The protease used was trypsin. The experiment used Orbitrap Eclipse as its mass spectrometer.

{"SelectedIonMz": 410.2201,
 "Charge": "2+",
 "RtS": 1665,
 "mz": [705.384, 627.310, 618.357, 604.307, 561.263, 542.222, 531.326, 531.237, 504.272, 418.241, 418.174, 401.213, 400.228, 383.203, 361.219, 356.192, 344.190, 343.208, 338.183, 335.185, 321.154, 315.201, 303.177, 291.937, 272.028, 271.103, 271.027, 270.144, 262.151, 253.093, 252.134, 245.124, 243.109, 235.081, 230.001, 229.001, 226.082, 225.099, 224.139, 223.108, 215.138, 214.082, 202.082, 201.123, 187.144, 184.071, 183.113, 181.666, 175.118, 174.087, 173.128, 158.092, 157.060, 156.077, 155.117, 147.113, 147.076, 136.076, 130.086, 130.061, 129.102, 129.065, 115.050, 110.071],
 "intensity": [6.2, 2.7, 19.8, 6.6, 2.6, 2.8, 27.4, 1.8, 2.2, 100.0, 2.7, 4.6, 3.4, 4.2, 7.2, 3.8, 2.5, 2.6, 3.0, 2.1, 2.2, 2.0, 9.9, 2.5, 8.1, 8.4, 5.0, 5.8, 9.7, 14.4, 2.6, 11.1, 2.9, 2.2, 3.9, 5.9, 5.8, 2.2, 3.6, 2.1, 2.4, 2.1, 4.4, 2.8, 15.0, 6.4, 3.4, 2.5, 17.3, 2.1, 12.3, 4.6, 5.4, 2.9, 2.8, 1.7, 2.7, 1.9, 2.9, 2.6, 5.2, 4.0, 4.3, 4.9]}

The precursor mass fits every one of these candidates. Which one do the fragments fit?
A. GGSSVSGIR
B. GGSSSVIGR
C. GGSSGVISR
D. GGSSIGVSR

The peptide is GGSSIGVSR (D).

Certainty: near certain
Explained peaks: 115.050: b2; 158.092: y1-NH3; 173.128: int. SI-CO; 174.087: a3; 175.118: y1; 183.113: int. SI-H2O; 184.071: b3-H2O; 201.123: int. SI; 202.082: b3; 245.124: y2-NH3; 262.151: y2; 271.103: b4-H2O; 343.208: y3-H2O; 344.190: y3-NH3; 361.219: y3; 400.228: y4-H2O; 401.213: p-H2O++; 418.241: y4; 531.326: y5; 618.357: y6; 627.310: b8-H2O; 705.384: y7